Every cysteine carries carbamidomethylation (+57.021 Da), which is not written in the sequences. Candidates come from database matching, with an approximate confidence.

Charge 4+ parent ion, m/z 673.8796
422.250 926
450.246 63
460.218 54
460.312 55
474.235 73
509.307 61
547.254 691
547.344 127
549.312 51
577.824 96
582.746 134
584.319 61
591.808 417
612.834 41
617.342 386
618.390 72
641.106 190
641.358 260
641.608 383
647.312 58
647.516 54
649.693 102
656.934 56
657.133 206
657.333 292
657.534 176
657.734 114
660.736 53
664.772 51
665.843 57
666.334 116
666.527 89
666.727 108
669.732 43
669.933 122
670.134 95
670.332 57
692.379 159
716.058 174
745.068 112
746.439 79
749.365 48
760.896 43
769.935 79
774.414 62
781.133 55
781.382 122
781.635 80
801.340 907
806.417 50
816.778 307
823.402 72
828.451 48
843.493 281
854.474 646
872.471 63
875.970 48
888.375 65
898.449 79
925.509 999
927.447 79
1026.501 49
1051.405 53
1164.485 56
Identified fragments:
422.250 y9(2+)
460.312 y4
547.344 y5
577.824 y12(2+)
584.319 b16(3+)
617.342 b17(3+)
649.693 b18(3+)
692.379 b20(3+)
716.058 b21(3+)
745.068 b22(3+)
746.439 y8
769.935 b14(2+)
816.778 b24(3+)
843.493 y9
854.474 b25(3+)
875.970 b16(2+)
925.509 b17(2+)
Ranked matches: {"IDIRAIREKEASGVPDVPGAASSKLL": "very likely, 90%"}
Modifications: none
Error: -1.0 ppm
Matched intensity: 43%
Backbone bonds with an ion: 9 of 25
Order not fixed by the main ion series: I1-V14, P15-D16, G19-A20, S23-K24

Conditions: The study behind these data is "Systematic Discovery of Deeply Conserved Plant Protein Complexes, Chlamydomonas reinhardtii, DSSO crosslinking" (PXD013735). The sample comes from Chlamydomonas reinhardtii. Experimental condition: run type: fraction series; strain: UTEX 90; material: whole-cell native extract; treatment: DSSO crosslinking (0.5 mM, 1 hour); extract: size exclusion chromatography fraction of native extract; fraction: SEC fraction 16. Proteins were digested with chymotrypsin. These are CID spectra acquired on Orbitrap Fusion Lumos.